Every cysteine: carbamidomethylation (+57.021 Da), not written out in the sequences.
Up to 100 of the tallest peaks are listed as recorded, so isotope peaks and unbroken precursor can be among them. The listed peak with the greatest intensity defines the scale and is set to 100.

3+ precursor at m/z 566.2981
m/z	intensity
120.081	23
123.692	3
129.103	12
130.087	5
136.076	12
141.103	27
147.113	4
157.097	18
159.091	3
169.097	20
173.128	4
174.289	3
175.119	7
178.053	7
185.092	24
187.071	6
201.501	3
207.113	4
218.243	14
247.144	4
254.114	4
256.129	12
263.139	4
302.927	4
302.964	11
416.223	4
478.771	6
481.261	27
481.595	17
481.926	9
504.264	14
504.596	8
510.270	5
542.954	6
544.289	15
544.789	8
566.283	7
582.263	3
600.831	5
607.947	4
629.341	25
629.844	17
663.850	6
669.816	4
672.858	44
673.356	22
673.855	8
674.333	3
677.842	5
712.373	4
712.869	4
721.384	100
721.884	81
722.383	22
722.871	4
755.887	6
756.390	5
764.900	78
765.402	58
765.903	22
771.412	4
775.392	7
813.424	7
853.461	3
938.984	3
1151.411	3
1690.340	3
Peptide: APSPSGLMSPSRLPGSR
Est. probability: 99%
Alternative assignments: -
Modified residues: none; Formula: C71H121N23O23S; Calculated monoisotopic mass: 1695.8726 Da; Cleavages seen: 10 of 16; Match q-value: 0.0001; Protein: Calmodulin-regulated spectrin-associated protein 3 (CAMSAP3, Q9P1Y5); Location: 1072-1088; Precursor neutral mass: 1695.872 Da; Residues the ladder does not order: S9-L13, P14-S16
Explained peaks:
y1: 175.12
y4: 416.22
y9++: 478.77
y10++: 544.29
y11++: 600.83
y12++: 629.34
y13++: 672.86
y14++: 721.38
y14+++: 481.26
y15++: 764.90
y15+++: 510.27
y16++: 813.42
b2: 169.10
b3: 256.13
y13-H2O++: 663.85
y14-H2O++: 712.37
y14-NH3++: 712.87
a2: 141.10
internal-PS-CO: 157.10
internal-PS: 185.09
y14+++ isotope: 481.60
y14+++ 2nd isotope: 481.93
y10++ isotope: 544.79
y12++ isotope: 629.84
y13++ isotope: 673.36
y13++ 2nd isotope: 673.86
y14++ isotope: 721.88
y14++ 2nd isotope: 722.38
y15++ isotope: 765.40
y15++ 2nd isotope: 765.90

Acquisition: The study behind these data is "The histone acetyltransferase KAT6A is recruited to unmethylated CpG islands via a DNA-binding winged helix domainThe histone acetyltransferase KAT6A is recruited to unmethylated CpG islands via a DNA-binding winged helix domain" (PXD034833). In terms of species, the sample is from Homo sapiens. Sample details: strain: HEK293; material: cells; extract: FLAG immunoprecipitation. Digestion of the proteins employed trypsin. The instrument was Q Exactive HF, and the fragmentation method was HCD.